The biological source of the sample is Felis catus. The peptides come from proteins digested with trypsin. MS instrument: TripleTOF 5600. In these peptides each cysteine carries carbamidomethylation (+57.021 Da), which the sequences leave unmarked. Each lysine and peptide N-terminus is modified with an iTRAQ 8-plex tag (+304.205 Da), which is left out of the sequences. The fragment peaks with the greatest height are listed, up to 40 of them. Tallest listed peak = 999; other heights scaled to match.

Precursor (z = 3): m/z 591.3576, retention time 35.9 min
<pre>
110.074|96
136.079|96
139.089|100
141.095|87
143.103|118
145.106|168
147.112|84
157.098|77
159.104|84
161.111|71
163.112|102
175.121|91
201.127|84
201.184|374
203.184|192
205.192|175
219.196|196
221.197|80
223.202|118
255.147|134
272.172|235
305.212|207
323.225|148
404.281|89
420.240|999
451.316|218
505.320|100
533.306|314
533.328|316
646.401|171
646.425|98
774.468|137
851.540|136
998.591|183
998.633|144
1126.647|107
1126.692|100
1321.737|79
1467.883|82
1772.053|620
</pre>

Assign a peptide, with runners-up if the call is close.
{"DLLQFFKPR": "99%"}

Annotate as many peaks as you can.
| m/z | ion |
|---|---|
| 420.24 | b1 |
| 533.33 | b2 |
| 272.17 | y2 |
| 305.21 | tag ion |
| 998.59 | y5 |
| 646.40 | b3 |
| 774.47 | b4 |
| 851.54 | y4 |
| 255.15 | y2-NH3 |
| 1126.65 | y6 |
| 505.32 | a2 |
| 175.12 | y1 |

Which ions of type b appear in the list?
b1, b2, b3 and b4.